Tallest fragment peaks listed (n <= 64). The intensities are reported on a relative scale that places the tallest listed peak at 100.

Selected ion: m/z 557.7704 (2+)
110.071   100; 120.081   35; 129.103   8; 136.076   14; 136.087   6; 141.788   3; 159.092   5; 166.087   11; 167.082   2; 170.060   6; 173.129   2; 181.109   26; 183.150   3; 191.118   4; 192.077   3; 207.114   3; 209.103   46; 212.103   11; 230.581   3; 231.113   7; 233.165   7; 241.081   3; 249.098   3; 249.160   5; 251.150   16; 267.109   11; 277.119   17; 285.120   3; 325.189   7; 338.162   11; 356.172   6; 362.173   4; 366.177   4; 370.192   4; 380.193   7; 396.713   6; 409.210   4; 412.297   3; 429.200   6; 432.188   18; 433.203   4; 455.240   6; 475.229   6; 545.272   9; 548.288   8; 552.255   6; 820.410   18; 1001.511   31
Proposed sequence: HAFVDLHEF, 99%
Modified residues: none | Calculated mass: 1113.5243 Da | Precursor mass error: +1.7 ppm | Matched intensity: 68% | Bonds covered: 7 of 8 | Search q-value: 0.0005 | Protein: Cytohesin-2 (CYTH2, Q99418) | Residues: 127-135 | Species: Homo sapiens | Neutral mass: 1113.526 Da
Annotated peaks: imm(H) at 110.07, b2 at 209.10, imm(F) at 120.08, a2 at 181.11, b7 at 820.41, y3 at 432.19, y2-H2O at 277.12, internal-LH at 251.15, y1 at 166.09, b3-H2O at 338.16, internal-HE at 267.11, y4 at 545.27, internal-LHE at 380.19, b8++ at 475.23, b3 at 356.17, b5-H2O at 552.26, b4 at 455.24, internal-FVD at 362.17, internal-DLH at 366.18, internal-HE-H2O at 249.10

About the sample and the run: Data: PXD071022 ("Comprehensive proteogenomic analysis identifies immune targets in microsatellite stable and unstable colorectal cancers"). The analysed material came from Homo sapiens. Conditions of this sample: material: primary tumor tissue (sigmoid colon); clinical group: colon adenocarcinoma; extract: HLA class I peptides (W6/32 immunoprecipitation). Note that the peptides were measured with no protease digestion. Data were collected on Orbitrap Ascend.